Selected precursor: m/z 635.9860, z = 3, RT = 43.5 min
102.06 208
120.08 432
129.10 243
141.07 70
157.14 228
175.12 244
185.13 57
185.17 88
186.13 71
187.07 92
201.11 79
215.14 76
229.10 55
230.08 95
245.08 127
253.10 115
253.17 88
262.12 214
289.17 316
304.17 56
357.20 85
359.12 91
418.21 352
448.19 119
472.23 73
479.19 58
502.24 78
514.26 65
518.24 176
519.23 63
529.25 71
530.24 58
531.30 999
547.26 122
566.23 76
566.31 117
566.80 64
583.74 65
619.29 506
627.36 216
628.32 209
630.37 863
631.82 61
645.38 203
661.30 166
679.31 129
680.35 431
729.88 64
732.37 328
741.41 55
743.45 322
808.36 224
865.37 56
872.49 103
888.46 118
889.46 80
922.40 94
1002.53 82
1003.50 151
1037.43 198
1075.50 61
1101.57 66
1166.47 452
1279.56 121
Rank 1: ADFNVPMKDGVITNDNR - 99%
Mods: none
Elemental formula: C80H128N24O28S
Monoisotopic mass: 1904.9051 Da
Precursor mass error: +16.3 ppm
Explained intensity: 33%
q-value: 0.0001
Precursor neutral mass: 1904.936 Da
Order not fixed by the main ion series: A1-D2, F3-N4, M7-K8, N14-D15
Peak assignments:
- y5, 619.29
- imm F, 120.08
- y12++, 680.35
- y6, 732.37
- y2, 289.17
- y1, 175.12
- internal PMKDGV, 628.32
- y4, 518.24
- y9, 1003.50
- b5, 547.26
- b4, 448.19
- y8, 888.46
- b2, 187.07
- internal PMK, 357.20
- internal PMKD, 472.23
- b10-H2O++, 529.25
- y13++, 729.88
- b10, 1075.50
- y11++, 631.82
Probable second peptide in the scan: DHPESIEGGDELVLNER, 3+, precursor 636.98. Ions: b2 253.10, y2 304.17, y3 418.21, b4 479.19, y4 531.30, b5 566.23, y5 630.37, b6 679.31, y6 743.45, b7 808.36, b8 865.37, y7 872.49, b9 922.40, b10 1037.43, y10 1101.57, b11 1166.47, b12 1279.56

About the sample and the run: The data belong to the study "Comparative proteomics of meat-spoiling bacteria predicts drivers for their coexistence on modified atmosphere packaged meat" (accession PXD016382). Recorded for this sample: material: bacterial cells; medium: meat simulation medium; time: exponential growth phase. The protein sample was treated with trypsin for digestion. Instrument: Q Exactive HF-X; fragmentation: HCD.